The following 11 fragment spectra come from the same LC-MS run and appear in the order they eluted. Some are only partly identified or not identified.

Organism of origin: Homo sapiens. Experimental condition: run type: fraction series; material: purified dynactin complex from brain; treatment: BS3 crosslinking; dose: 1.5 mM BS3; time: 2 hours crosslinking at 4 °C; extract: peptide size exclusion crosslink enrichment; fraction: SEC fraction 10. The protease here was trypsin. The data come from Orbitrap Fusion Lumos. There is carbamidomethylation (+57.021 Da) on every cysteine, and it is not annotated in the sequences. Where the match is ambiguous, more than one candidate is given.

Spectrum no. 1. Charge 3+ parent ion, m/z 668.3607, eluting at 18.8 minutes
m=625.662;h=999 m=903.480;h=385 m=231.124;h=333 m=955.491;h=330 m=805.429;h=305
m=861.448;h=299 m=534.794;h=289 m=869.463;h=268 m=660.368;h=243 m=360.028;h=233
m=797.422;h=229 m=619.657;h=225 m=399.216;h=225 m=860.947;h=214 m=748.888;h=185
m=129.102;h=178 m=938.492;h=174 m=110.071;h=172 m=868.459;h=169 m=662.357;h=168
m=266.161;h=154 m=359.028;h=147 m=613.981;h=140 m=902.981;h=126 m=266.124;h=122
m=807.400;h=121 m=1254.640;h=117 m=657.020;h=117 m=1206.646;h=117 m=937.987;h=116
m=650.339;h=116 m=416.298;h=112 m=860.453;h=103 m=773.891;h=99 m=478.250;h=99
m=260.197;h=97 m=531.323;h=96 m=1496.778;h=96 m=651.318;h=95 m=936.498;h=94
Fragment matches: 260.197 is y2 +LK | 416.298 is y3 +R | 531.323 is y4 +D | 660.368 is y5 +E | 797.422 is y6 +H | 399.216 is y6^2 | 868.459 is y7 +A | 955.491 is y8 +S | 478.250 is y8^2 | 534.794 is y9^2 +I | 1254.640 is y11 +AD | 1496.778 is y13 +LE | 748.888 is y13^2 | 805.429 is y14^2 +L | 869.463 is y15^2 +Q | 937.987 is y16^2 +H | 625.662 is y16^3 | 266.161 is b2 +KH | 1206.646 is b11 | 129.102 is y1-18 | 860.453 is y15-18^2 | 860.947 is y15-17^2 | 662.357 is precursor-18^3 | 266.124 is int. HQ | 110.071 is imm. H | 861.448 is y15-17^2 M+1 | 938.492 is y16^2 M+1
What it could be:
1. KHQLLEADISAHEDRLK	confident
Mods: none

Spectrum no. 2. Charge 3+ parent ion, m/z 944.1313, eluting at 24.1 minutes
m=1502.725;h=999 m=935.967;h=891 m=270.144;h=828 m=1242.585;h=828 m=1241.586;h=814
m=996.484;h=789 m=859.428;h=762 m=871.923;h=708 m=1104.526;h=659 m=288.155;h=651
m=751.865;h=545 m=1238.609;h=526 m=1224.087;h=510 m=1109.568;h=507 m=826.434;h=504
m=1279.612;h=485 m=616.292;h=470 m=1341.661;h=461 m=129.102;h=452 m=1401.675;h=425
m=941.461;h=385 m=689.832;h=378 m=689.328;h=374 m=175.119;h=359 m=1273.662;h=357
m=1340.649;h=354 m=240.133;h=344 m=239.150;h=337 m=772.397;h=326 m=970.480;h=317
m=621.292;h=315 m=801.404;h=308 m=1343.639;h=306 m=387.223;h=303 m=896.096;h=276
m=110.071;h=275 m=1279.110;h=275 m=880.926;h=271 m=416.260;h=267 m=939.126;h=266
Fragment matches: 175.119 is y1 +R | 416.260 is y4 +AAV | 826.434 is y7 +CHL | 941.461 is y8 +D | 1104.526 is y9 +Y | 1241.586 is y10 +H | 621.292 is y10^2 | 1340.649 is y11 +V | 689.328 is b12^2 | 1279.110 is b22^2 | 239.150 is b2-18 | 240.133 is b2-17 | 270.144 is int. STV-18 | 288.155 is int. STV | 110.071 is imm. H | 689.832 is b12^2 M+1 | 1242.585 is y10 M+1 | 1279.612 is b22^2 M+1 | 1341.661 is y11 M+1
What it could be:
1. KQQGYSTVSHFNIVHYDCHLAAVR	fairly confident
Mods: only the fixed ones

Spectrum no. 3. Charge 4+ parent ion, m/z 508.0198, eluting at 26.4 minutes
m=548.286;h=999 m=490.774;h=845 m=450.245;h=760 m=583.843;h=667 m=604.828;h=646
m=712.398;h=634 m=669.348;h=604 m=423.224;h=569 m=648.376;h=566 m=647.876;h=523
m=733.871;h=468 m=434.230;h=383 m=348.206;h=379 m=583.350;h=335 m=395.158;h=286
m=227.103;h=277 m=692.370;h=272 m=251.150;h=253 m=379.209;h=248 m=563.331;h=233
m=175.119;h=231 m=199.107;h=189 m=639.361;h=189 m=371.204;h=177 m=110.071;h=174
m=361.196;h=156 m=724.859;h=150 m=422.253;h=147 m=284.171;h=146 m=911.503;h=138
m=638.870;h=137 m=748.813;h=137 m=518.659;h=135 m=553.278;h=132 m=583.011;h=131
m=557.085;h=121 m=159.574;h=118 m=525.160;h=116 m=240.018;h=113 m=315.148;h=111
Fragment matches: 175.119 is y1 +R | 348.206 is y5^2 | 434.230 is y7^2 +GD | 490.774 is y8^2 +L | 548.286 is y9^2 +D | 604.828 is y10^2 +L | 669.348 is y11^2 +E | 733.871 is y12^2 +E | 251.150 is b2 +HL | 379.209 is b3 +Q | 450.245 is b4 +A | 563.331 is b5 +L | 692.370 is b6 +E | 724.859 is b13^2 | 361.196 is b3-18 | 422.253 is a4 | 110.071 is imm. H
What it could be:
1. HLQALEELDLGDNRHLR	confident
Mods: none

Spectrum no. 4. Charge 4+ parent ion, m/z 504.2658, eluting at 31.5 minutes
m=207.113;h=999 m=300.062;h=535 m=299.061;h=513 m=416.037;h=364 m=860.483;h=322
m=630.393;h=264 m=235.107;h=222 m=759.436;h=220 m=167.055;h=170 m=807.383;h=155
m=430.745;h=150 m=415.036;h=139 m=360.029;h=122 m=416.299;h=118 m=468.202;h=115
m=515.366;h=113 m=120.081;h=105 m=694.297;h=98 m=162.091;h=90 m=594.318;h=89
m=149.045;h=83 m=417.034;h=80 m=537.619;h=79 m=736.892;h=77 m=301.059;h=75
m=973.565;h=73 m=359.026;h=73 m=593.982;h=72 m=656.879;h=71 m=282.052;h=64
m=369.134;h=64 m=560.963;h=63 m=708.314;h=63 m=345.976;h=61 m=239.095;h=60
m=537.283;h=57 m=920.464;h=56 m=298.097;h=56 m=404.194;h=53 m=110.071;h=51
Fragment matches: 416.299 is y3 +IRK | 515.366 is y4 +V | 630.393 is y5 +D | 759.436 is y6 +E | 860.483 is y7 +T | 430.745 is y7^2 | 973.565 is y8 +L | 656.879 is y11^2 +PEL | 736.892 is y12^2 +C | 537.283 is y13^3 +H | 560.963 is y14^3 +A | 593.982 is y15^3 +V | 235.107 is b2 +SF | 207.113 is a2 | 298.097 is int. HC | 369.134 is int. AHC | 468.202 is int. VAHC | 110.071 is imm. H | 120.081 is imm. F | 537.619 is y13^3 M+1 | 594.318 is y15^3 M+1
What it could be:
1. SFVAHCPELLTEDVIRK	confident
Mods: only the fixed ones

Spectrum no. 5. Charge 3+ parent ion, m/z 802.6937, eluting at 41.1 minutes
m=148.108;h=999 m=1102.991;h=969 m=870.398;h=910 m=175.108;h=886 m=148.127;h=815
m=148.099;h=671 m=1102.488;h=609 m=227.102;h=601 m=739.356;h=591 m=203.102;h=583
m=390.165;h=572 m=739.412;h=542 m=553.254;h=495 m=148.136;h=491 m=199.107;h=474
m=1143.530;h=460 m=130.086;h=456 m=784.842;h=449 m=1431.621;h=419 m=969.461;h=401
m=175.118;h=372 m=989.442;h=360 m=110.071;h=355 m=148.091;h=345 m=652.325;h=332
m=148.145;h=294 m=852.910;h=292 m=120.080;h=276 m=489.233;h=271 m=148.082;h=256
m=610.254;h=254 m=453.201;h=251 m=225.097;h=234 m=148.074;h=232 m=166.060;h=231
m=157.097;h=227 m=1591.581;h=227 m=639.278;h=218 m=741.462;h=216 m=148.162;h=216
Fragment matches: 175.118 is y1 +R | 553.254 is y4 +CFA | 652.325 is y5 +V | 739.356 is y6 +S | 870.398 is y7 +M | 969.461 is y8 +V | 1143.530 is y10 +SS | 1431.621 is y12 +CQ | 784.842 is y13^2 +H | 989.442 is y16^2 +YVF | 1102.488 is y18^2 +PE | 203.102 is b2 +TT | 175.108 is a2 | 199.107 is int. TP | 227.102 is int. PE | 390.165 is int. PEY | 489.233 is int. PEYV | 110.071 is imm. H | 120.080 is imm. F | 1102.991 is y18^2 M+1
What it could be:
1. TTPEYVFHCQSSVMSVCFAR	confident
Mods: only the fixed ones

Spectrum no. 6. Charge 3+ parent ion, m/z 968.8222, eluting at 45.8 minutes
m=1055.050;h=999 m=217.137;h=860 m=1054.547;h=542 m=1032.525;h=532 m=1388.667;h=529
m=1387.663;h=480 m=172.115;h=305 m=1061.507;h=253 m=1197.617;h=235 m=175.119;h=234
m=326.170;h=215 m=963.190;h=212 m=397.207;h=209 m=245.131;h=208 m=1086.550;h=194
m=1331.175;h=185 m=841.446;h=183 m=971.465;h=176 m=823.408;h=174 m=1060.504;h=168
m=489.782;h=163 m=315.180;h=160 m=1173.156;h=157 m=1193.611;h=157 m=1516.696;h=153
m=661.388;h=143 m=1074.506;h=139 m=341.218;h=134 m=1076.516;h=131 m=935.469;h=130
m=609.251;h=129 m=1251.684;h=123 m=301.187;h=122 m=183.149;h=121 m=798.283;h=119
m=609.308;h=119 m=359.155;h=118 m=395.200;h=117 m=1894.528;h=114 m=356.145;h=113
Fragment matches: 175.119 is y1 +R | 395.200 is y3 +GY | 935.469 is y8 | 1032.525 is y9 +P | 1387.663 is y12 +PEE | 1516.696 is y13 +E | 245.131 is b2 +ML | 971.465 is y16-17^2 | 217.137 is a2 | 341.218 is int. LVQ | 356.145 is int. EPE | 1388.667 is y12 M+1
What it could be:
1. MLSSTTILVQWKEPEEPNGQIQGYR	fairly confident
Mods: none

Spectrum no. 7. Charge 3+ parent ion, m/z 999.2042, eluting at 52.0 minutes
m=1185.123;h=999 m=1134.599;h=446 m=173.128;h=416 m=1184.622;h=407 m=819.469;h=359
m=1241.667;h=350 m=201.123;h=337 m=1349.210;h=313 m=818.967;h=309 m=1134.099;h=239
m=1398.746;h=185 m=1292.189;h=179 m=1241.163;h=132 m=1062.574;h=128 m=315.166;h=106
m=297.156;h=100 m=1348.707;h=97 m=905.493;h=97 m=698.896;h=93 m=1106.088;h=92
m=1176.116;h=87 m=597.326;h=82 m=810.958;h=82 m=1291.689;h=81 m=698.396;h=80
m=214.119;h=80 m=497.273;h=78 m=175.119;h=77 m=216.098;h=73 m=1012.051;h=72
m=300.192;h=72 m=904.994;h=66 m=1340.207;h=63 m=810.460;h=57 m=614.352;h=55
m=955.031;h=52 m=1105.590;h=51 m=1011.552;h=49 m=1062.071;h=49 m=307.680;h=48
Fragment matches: 175.119 is y1 +R | 614.352 is y4 +PWR | 307.680 is y4^2 | 698.396 is y12^2 | 818.967 is y14^2 +QL | 904.994 is y16^2 +GD | 1011.552 is y18^2 +NV | 1062.071 is y19^2 +T | 1105.590 is y20^2 +S | 1134.099 is y21^2 +G | 1184.622 is y22^2 +T | 1241.163 is y23^2 +I | 1291.689 is y24^2 +T | 1348.707 is y25^2 +N | 201.123 is b2 +TV | 300.192 is b3 +V | 597.326 is y4-17 | 810.460 is y14-17^2 | 1176.116 is y22-17^2 | 1340.207 is y25-17^2 | 497.273 is b5-18 | 173.128 is a2 | 214.119 is int. VN | 216.098 is int. NT | 297.156 is int. VNT-18 | 315.166 is int. VNT | 698.896 is y12^2 M+1 | 810.958 is y14-17^2 M+1 | 819.469 is y14^2 M+1 | 905.493 is y16^2 M+1 | 1012.051 is y18^2 M+1 | 1106.088 is y20^2 M+1 | 1134.599 is y21^2 M+1 | 1185.123 is y22^2 M+1 | 1241.667 is y23^2 M+1 | 1292.189 is y24^2 M+1
What it could be:
1. TVVNTITGSTNVGDQLPTGQLSVVPWRR	confident
Mods: none

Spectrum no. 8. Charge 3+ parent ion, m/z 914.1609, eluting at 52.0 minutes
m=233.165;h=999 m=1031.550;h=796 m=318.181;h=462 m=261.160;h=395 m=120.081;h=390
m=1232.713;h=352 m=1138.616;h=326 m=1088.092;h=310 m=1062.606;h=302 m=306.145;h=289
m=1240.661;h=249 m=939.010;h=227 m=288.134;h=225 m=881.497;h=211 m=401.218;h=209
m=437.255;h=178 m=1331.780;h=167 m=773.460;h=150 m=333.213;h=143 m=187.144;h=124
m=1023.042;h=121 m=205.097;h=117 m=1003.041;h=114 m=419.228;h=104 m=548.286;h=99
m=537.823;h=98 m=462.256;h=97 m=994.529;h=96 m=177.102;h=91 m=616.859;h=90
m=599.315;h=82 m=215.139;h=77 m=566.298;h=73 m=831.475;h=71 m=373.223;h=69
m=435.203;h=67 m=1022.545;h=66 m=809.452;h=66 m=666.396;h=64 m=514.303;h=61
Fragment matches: 333.213 is y3 +SVK | 462.256 is y4 +E | 599.315 is y5 +H | 809.452 is y7 +PI | 1062.606 is y9 +PR | 1232.713 is y11 +GL | 616.859 is y11^2 | 1331.780 is y12 +V | 666.396 is y12^2 | 773.460 is y14^2 +TL | 881.497 is y16^2 +TD | 939.010 is y17^2 +D | 1003.041 is y18^2 +Q | 1031.550 is y19^2 +G | 1088.092 is y20^2 +L | 1138.616 is y21^2 +T | 1240.661 is y23^2 +GF | 261.160 is b2 +FI | 318.181 is b3 +G | 566.298 is b5 +FT | 994.529 is y18-17^2 | 1022.545 is y19-18^2 | 1023.042 is y19-17^2 | 548.286 is b5-18 | 233.165 is a2 | 177.102 is int. GF-28 | 187.144 is int. TL-28 | 205.097 is int. GF | 215.139 is int. TL | 288.134 is int. GFT-18 | 306.145 is int. GFT | 419.228 is int. IGFT | 120.081 is imm. F
What it could be:
1. FIGFTLGQDTDTLVGLPRPIHESVK	confident
Mods: none

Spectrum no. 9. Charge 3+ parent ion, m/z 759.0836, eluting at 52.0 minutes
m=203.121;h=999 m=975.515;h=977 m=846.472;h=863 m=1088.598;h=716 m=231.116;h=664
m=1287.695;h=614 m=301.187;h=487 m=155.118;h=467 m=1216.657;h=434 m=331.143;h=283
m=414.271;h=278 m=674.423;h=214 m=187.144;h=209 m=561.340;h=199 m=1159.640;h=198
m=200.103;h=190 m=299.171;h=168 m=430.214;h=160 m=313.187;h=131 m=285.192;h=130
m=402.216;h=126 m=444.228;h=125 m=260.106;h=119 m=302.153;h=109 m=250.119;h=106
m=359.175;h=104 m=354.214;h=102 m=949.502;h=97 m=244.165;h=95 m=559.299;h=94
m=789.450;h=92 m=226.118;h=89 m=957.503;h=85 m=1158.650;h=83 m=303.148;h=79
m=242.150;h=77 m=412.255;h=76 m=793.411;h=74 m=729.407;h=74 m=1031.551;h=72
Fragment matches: 793.411 is y7 | 949.502 is y9 +GV | 559.299 is y11^2 +PA | 1158.650 is b11
What it could be:
1. KLNLFIGASVDPAGVTM[+15.9949]IDAVK	tentative

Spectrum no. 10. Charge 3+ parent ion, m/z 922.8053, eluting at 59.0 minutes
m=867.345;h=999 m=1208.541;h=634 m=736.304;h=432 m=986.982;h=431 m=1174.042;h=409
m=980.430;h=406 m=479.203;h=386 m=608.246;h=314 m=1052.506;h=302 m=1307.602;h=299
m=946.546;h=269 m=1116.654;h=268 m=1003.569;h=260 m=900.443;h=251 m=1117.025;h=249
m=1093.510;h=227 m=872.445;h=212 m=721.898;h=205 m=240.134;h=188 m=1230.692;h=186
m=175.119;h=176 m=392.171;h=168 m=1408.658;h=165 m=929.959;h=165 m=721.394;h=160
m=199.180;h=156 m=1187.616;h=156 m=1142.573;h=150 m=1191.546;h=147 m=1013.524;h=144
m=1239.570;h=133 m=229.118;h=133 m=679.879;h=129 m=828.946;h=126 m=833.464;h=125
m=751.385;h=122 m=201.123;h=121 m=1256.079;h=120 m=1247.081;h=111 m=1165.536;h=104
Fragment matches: 175.119 is y1 +R | 392.171 is y3 +GC | 479.203 is y4 +S | 608.246 is y5 +E | 736.304 is y6 +Q | 867.345 is y7 +M | 980.430 is y8 +L | 1093.510 is y9 +L | 1208.541 is y10 +D | 1307.602 is y11 +V | 1408.658 is y12 +T | 833.464 is b8 | 946.546 is b9 +L | 1003.569 is b10 +G | 1116.654 is b11 +L | 1230.692 is b12 +N | 679.879 is b13^2 +Q | 986.982 is y18-18^2 | 721.394 is b14-18^2 | 721.898 is b14-17^2 | 828.946 is b16-17^2 | 199.180 is a2 | 201.123 is int. TV | 229.118 is int. DL
What it could be:
1. LIGQHLNGLGLNQTVDLLMQESGCR	confident
Mods: only the fixed ones

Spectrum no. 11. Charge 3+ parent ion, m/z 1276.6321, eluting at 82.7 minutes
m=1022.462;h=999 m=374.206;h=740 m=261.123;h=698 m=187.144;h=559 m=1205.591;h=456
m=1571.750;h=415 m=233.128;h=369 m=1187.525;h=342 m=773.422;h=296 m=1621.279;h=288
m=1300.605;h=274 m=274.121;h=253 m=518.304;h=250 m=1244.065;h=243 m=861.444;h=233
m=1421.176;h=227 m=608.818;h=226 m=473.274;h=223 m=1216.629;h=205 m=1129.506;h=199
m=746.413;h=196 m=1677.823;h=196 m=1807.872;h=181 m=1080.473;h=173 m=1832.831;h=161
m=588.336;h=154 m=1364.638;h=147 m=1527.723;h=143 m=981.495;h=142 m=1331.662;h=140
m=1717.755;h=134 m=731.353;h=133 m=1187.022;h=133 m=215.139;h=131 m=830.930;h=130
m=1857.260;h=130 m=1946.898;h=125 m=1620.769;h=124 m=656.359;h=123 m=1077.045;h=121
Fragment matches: 518.304 is y4 | 746.413 is y6 +LD | 861.444 is y7 +D | 1216.629 is y11 | 608.818 is y11^2 | 1331.662 is y12 +D | 1832.831 is y16 | 1946.898 is y17 +N | 1022.462 is y18^2 +P | 1129.506 is y20^2 +VD | 1187.022 is y21^2 +D | 1364.638 is y24^2 +ELL | 1421.176 is y25^2 +I | 1527.723 is y27^2 +NV | 1620.769 is y29^2 +VS | 215.139 is b2 +TL | 588.336 is b5 +PYL | 1571.750 is y14-18 | 187.144 is a2 | 233.128 is int. PY-28 | 261.123 is int. PY | 374.206 is int. LPY | 473.274 is int. PYLV | 1187.525 is y21^2 M+1 | 1621.279 is y29^2 M+1
What it could be:
1. TLPYLVSNVIELLDVDPNDQEEDGANIDLDSQRK	fairly confident
Mods: none